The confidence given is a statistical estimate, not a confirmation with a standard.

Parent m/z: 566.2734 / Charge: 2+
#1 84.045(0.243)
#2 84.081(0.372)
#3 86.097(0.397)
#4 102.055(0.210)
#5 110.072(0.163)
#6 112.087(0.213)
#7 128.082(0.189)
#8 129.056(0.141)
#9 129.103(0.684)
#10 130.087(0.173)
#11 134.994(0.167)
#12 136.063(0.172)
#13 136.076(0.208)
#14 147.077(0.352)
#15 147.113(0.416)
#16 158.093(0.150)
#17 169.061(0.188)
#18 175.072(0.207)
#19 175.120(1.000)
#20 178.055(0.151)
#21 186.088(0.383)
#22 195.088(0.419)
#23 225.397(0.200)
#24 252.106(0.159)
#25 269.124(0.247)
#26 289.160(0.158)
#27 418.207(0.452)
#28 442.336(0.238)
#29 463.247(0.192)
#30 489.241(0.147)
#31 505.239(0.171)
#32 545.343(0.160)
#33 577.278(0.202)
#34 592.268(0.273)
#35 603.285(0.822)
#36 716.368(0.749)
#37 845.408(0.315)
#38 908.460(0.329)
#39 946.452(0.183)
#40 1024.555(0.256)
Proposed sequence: ANTEINAENR
Estimated probability: 99%
PTMs: none
Elemental formula: C44H74N16O19
Bond coverage: 8 of 9
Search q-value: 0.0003
From protein: AP-1-like transcription factor YAP3 (YAP3, P38749)
Position in protein: 196-205
Precursor neutral mass: 1130.532 Da
Interpreted peaks:
84.05 imm. E-H2O
86.10 imm. L/I
102.06 imm. E
112.09 imm. R-NH3
158.09 a2+
169.06 b2-NH3+
175.12 y1+
186.09 b2+
269.12 b3-H2O+
289.16 y2+
418.21 y3+
489.24 y4+
603.29 y5+
716.37 y6+
845.41 y7+
946.45 y8+

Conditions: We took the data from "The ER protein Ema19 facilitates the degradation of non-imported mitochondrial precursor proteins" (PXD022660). Species listed for the study: Chlamydomonas reinhardtii and Saccharomyces cerevisiae. The sample: material: cell lysate; medium: full medium with 2% glucose; extract: GFP-Trap co-immunoprecipitation, on-bead tryptic digest. Cleaved with trypsin. These spectra were measured on Q Exactive HF. Where isotope peaks gave a fragment's charge, it was converted to its singly charged m/z.